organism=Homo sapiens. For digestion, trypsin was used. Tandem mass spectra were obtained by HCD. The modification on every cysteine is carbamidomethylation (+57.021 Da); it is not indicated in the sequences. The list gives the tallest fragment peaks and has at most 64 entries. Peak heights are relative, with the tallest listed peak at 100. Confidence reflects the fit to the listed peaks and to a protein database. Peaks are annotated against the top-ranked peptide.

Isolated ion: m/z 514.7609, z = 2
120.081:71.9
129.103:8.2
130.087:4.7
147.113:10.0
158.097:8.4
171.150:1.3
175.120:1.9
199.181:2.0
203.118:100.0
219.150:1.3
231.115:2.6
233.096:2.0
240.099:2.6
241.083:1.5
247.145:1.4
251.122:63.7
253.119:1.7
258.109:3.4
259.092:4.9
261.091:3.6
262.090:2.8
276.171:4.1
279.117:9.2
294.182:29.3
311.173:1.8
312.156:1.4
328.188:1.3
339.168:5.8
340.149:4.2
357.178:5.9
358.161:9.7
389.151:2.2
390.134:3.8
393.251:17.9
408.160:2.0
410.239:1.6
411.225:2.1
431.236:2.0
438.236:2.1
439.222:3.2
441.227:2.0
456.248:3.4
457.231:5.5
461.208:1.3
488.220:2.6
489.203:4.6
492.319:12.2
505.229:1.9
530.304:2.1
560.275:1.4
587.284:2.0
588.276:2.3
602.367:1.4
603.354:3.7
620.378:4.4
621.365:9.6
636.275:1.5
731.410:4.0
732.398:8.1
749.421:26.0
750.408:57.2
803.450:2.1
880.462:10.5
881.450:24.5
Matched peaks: 147.113 = y1 +K, 294.182 = y2 +F, 393.251 = y3 +V, 492.319 = y4 +V, 621.365 = y5 +Q(deam), 750.408 = y6 +E, 881.450 = y7 +M, 441.227 = y7++, 279.117 = b2 +FM, 408.160 = b3 +E, 636.275 = b5 +Q(deam)V, 129.103 = y1-H2O, 130.087 = y1-NH3, 276.171 = y2-H2O, 732.398 = y6-H2O, 251.122 = a2, 219.150 = internal-VF-CO, 233.096 = internal-ME-CO, 241.083 = internal-EQ(deam)-H2O, 247.145 = internal-VF, 259.092 = internal-EQ(deam), 261.091 = internal-ME, 328.188 = internal-Q(deam)VV, 340.149 = internal-EQ(deam)V-H2O, 358.161 = internal-EQ(deam)V, 390.134 = internal-MEQ(deam), 457.231 = internal-EQ(deam)VV, 489.203 = internal-MEQ(deam)V, 120.081 = immonium F
Matches:
1) FMEQ(deam)VVFK (very high, 98%)
Chemical formula: C49H73N9O13S
Monoisotopic mass: 1027.5049 Da
Error: +2.3 ppm
Intensity explained: 63%
Bond coverage: 7 of 7
Protein: Actin-related protein 3B (ACTR3B, Q9P1U1)
Location: 92-99
Organism: Homo sapiens